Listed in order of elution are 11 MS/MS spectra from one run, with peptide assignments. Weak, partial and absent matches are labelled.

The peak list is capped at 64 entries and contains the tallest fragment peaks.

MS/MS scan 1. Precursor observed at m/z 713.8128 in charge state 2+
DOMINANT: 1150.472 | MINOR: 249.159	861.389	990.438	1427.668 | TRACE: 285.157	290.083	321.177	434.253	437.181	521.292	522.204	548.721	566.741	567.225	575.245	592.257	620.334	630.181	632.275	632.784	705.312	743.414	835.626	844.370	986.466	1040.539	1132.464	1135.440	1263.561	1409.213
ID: YIC[Carbamidomethyl]EN[Ammonia-loss]QDSISSK
P(correct): 40%
Other candidates: YIC[Carbamidomethyl]ENQ[Ammonia-loss]DSISSK (confidence 30%); something unlisted (confidence 30%)
These differ only in where the modification sits.
Interpreted peaks, assuming the first:
| m/z | ion |
|---|---|
| 249.159 | a2 |
| 321.177 | y3 |
| 434.253 | y4 |
| 437.181 | b3 |
| 521.292 | y5 |
| 566.741 | y10-H2O++ |
| 567.225 | y10-NH3++ |
| 632.275 | y11++ |
| 705.312 | p-NH3++ |
| 844.370 | y8-NH3 |
| 861.389 | y8 |
| 990.438 | y9 |
| 1132.464 | y10-H2O |
| 1150.472 | y10 |
| 1263.561 | y11 |

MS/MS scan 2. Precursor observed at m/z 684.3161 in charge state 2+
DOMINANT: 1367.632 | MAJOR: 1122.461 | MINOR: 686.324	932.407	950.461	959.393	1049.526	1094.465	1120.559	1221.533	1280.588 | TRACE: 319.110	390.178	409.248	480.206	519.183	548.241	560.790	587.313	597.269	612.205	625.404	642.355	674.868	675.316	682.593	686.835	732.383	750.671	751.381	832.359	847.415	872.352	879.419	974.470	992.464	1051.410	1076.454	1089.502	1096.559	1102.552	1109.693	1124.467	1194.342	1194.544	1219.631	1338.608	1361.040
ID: SC[Carbamidomethyl]AVAEYGVYVK with a sodium ion in place of a proton (+21.982 Da) (unlocalised)
P(correct): 90%
Interpreted peaks:
| m/z | ion |
|---|---|
| 319.110 | b3 |
| 409.248 | y3 |
| 560.790 | y10++ |
| 675.316 | p-H2O++ |
| 879.419 | y7 |
| 950.461 | y8 |
| 959.393 | b9 |
| 1049.526 | y9 |
| 1094.465 | a10 |
| 1102.552 | y10-H2O |
| 1120.559 | y10 |
| 1122.461 | b10 |
| 1221.533 | b11 |
| 1280.588 | y11 |
| 1367.632 | p |

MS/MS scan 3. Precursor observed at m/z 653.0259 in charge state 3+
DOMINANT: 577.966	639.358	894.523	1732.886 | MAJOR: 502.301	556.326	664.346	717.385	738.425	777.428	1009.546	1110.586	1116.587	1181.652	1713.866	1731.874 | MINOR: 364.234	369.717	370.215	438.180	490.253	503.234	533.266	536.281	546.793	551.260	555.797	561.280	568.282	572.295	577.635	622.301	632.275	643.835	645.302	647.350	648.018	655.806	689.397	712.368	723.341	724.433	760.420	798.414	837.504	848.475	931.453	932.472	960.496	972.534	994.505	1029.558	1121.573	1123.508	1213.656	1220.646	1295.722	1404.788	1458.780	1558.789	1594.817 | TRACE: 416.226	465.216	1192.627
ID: IIHGN[Deamidated]QIATNGVVHVIDR
P(correct): 60%
Other candidates: IIHGNQIATN[Deamidated]GVVHVIDR (confidence 35%)
These differ only in where the modification sits.
Protein match: Periostin (POSTN, Q15063)
Interpreted peaks, assuming the first:
| m/z | ion |
|---|---|
| 364.234 | b3 |
| 369.717 | y6++ |
| 416.226 | b8-NH3++ |
| 502.301 | y4 |
| 536.281 | b5 |
| 546.793 | y10-NH3++ |
| 577.635 | y16+++ |
| 639.358 | y5 |
| 647.350 | p-NH3+++ |
| 664.346 | b6 |
| 738.425 | y6 |
| 777.428 | b7 |
| 837.504 | y7 |
| 848.475 | b8 |
| 894.523 | y8 |
| 932.472 | b9-NH3 |
| 1713.866 | y16-NH3 |

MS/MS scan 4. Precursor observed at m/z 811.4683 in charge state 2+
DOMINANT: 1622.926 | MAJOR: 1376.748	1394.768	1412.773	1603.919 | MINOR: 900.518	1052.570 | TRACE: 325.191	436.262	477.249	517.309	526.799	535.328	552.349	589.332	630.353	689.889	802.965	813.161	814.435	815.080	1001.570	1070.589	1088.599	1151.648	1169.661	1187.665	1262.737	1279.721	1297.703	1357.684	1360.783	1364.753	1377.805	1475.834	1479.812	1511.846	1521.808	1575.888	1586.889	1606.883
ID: unknown

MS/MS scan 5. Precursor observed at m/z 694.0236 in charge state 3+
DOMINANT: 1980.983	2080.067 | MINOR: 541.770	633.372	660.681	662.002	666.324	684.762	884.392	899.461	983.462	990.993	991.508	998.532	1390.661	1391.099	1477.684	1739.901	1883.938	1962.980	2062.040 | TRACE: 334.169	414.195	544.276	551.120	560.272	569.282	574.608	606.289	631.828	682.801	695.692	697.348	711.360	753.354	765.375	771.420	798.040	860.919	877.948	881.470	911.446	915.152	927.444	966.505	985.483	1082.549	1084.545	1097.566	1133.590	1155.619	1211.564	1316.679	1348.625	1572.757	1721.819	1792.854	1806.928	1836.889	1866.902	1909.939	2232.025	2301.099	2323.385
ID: VPEARPN[Deamidated]SMVVEHPEFLK
P(correct): 40%
Other candidates: something unlisted (confidence 60%)
Interpreted peaks:
| m/z | ion |
|---|---|
| 541.770 | b10++ |
| 666.324 | int PEARPN[Deamidated] |
| 877.948 | y15++ |
| 899.461 | y7 |
| 983.462 | b9 |
| 990.993 | y17++ |
| 998.532 | y8 |
| 1866.902 | y16-NH3 |
| 1883.938 | y16 |
| 1962.980 | y17-H2O |
| 1980.983 | y17 |
| 2080.067 | p |

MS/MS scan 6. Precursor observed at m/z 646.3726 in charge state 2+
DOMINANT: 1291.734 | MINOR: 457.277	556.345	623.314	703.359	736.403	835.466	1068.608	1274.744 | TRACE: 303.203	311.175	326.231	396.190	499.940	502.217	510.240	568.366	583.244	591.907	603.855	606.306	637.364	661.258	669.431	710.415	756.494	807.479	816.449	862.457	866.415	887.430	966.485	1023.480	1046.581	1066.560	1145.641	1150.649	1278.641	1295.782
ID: unknown

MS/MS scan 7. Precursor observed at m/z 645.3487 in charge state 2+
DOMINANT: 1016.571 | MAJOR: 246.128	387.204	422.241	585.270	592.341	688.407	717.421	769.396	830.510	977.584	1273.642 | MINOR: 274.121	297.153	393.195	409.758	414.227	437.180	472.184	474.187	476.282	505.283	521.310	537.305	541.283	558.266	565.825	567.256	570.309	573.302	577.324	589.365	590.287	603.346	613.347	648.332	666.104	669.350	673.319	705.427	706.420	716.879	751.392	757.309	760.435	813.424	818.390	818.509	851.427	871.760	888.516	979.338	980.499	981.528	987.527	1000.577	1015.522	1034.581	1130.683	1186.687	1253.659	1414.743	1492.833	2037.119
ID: C[Carbamidomethyl]IE[Dehydrated]SLIAVFQK
P(correct): 55%
Other candidates: C[Carbamidomethyl]IES[Dehydrated]LIAVFQK (confidence 35%)
These differ only in where the modification sits.
Protein match: Protein S100-A11 (S100A11, P31949)
Interpreted peaks, assuming the first:
| m/z | ion |
|---|---|
| 246.128 | a2 |
| 274.121 | b2 |
| 409.758 | y7++ |
| 422.241 | y3 |
| 472.184 | b4 |
| 521.310 | y4 |
| 567.256 | b5-H2O |
| 585.270 | b5 |
| 592.341 | y5 |
| 688.407 | y6-NH3 |
| 705.427 | y6 |
| 769.396 | b7 |
| 818.509 | y7 |
| 888.516 | y8-NH3 |
| 987.527 | a9 |
| 1015.522 | b9 |
| 1016.571 | y9 |

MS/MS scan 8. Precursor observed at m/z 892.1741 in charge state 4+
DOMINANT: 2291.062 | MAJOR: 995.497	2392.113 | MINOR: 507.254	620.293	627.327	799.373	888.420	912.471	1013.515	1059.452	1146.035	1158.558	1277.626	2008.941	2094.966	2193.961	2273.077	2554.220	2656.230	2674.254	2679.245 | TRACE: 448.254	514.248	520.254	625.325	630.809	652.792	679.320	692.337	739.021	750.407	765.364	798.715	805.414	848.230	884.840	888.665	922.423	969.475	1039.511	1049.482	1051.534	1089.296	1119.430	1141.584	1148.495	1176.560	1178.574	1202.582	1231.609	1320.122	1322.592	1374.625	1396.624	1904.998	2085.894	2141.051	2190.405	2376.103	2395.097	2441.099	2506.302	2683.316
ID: HNVYIN[Ammonia-loss]GITYTPVSSTNEKDM[Oxidation]YSFLEDMGLK
P(correct): 20%
Other candidates: HNVYIN[Ammonia-loss]GITYTP[Oxidation]VSSTNEKDMYSFLEDMGLK (confidence 15%); something unlisted (confidence 65%)
These differ only in where the modification sits.
Interpreted peaks, assuming the first:
| m/z | ion |
|---|---|
| 448.254 | y4 |
| 514.248 | b4 |
| 520.254 | y9++ |
| 627.327 | b5 |
| 692.337 | y6 |
| 805.414 | y7 |
| 995.497 | b9 |
| 1039.511 | y9 |
| 1051.534 | b19++ |
| 1158.558 | b10 |
| 1202.582 | y10 |

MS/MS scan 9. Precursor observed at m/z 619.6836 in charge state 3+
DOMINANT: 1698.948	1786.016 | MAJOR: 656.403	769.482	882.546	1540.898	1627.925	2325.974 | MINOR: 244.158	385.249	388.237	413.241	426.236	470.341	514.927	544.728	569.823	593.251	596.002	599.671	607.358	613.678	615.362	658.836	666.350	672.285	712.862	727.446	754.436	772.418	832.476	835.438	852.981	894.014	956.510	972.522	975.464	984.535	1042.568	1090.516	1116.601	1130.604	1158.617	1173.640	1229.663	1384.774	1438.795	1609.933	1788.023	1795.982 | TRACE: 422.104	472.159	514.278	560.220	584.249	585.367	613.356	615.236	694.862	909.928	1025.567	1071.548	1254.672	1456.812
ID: ASASSTNLKDILADLIPK
P(correct): 99%
Elemental formula: C81H141N21O28; Precursor error: +1.9 ppm; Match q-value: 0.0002; Protein match: Citrate synthase, mitochondrial (CS, O75390)
Interpreted peaks:
| m/z | ion |
|---|---|
| 385.249 | y7++ |
| 413.241 | int DILA |
| 470.341 | y4 |
| 585.367 | y5 |
| 613.678 | p-H2O+++ |
| 656.403 | y6 |
| 727.446 | y13++ |
| 769.482 | y7 |
| 975.464 | b10 |
| 1071.548 | b11-NH3 |
| 1254.672 | b13-H2O |
| 1540.898 | y14 |
| 1609.933 | y15-H2O |
| 1627.925 | y15 |
| 1698.948 | y16 |
| 1786.016 | y17 |

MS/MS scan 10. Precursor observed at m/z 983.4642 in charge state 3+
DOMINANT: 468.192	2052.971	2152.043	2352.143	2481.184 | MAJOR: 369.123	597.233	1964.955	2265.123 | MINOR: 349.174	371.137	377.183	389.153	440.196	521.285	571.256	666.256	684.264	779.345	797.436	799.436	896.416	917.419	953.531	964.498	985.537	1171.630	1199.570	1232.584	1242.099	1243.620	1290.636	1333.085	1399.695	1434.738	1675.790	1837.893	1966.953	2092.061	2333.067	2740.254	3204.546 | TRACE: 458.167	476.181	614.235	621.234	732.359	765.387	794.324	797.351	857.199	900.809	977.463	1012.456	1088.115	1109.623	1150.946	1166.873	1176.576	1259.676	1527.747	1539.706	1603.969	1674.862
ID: [Glu->pyro-Glu]-EPC[Carbamidomethyl]VESLVSQYFQTVTDYGKDLMEK
P(correct): 40%
Other candidates: something unlisted (confidence 60%)
Interpreted peaks:
| m/z | ion |
|---|---|
| 369.123 | b3 |
| 377.183 | int FQT |
| 440.196 | a4 |
| 468.192 | b4 |
| 476.181 | int C[Carbamidomethyl]VES |
| 597.233 | b5 |
| 666.256 | b6-H2O |
| 684.264 | b6 |
| 779.345 | b7-H2O |
| 797.351 | b7 |
| 896.416 | b8 |
| 977.463 | p-H2O+++ |
| 1176.576 | y20++ |
| 1199.570 | y10 |
| 1232.584 | y21-NH3++ |
| 1290.636 | y22++ |
| 1399.695 | y12 |
| 1527.747 | y13 |
| 1837.893 | y15 |
| 2052.971 | y17 |
| 2152.043 | y18 |
| 2265.123 | y19 |
| 2352.143 | y20 |
| 2481.184 | y21 |
| 2740.254 | y23 |

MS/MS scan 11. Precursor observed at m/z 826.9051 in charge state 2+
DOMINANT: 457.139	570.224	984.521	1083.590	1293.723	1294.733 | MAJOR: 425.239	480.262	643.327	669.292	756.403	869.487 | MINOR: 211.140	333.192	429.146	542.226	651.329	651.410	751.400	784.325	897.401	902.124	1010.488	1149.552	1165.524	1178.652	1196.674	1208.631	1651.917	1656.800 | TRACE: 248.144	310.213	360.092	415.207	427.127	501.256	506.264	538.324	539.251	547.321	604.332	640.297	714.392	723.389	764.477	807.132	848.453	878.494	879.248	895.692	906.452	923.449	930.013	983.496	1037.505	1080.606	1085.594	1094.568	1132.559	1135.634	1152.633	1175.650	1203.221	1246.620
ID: C[Pyro-carbamidomethyl]SEPLVDLIYFWK
P(correct): 70%
Other candidates: something unlisted (confidence 30%)
Interpreted peaks:
| m/z | ion |
|---|---|
| 310.213 | int PLV |
| 333.192 | y2 |
| 360.092 | b3 |
| 425.239 | int PLVD |
| 429.146 | a4 |
| 457.139 | b4 |
| 480.262 | y3 |
| 538.324 | int PLVDL |
| 542.226 | a5 |
| 570.224 | b5 |
| 643.327 | y4 |
| 651.410 | int PLVDLI |
| 669.292 | b6 |
| 756.403 | y5 |
| 784.325 | b7 |
| 869.487 | y6 |
| 897.401 | b8 |
| 984.521 | y7 |
| 1010.488 | b9 |
| 1083.590 | y8 |
| 1178.652 | y9-H2O |
| 1196.674 | y9 |
| 1293.723 | y10 |
| 1294.733 | y10 13C |

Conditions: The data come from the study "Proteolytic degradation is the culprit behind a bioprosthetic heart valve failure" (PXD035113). This one is from Homo sapiens. Protease used: trypsin. Spectra from maXis.